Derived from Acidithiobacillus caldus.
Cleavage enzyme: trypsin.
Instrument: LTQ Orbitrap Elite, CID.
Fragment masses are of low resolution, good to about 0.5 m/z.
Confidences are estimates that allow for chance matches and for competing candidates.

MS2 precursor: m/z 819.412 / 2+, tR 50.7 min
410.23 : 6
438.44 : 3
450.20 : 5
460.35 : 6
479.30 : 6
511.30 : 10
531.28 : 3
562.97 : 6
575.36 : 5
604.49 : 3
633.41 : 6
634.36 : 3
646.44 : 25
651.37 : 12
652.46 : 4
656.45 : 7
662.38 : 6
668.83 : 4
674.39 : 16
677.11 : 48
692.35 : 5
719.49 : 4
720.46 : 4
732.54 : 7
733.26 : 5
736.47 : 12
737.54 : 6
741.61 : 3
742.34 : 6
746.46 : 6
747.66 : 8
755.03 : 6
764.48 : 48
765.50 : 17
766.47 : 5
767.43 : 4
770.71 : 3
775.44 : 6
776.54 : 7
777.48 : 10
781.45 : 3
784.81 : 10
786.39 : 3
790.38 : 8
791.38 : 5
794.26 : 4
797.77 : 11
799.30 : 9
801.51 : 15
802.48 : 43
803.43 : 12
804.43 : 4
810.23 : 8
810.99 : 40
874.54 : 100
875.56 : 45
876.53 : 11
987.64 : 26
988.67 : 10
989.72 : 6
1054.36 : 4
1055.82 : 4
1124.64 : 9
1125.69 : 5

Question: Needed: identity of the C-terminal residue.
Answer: R (arginine).

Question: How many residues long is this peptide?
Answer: Its length is 15 residues.

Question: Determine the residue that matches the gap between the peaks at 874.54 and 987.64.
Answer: Gap: 113.10 | Match: leucine or isoleucine (L/I) | Residue mass: 113.08

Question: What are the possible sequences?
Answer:
#1 VGEPMHLPGMESVVR, firm

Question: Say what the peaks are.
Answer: 460.35 (y4+), 633.41 (b6-H2O+), 651.37 (b6+), 652.46 (b6+ iso1), 677.11 (y12++), 720.46 (y6+), 736.47 (a7+), 746.46 (b7-H2O+), 764.48 (b7+), 765.50 (b7+ iso1), 777.48 (y7+), 874.54 (y8+), 875.56 (y8+ iso1), 987.64 (y9+), 988.67 (y9+ iso1), 1124.64 (y10+), 1125.69 (y10+ iso1)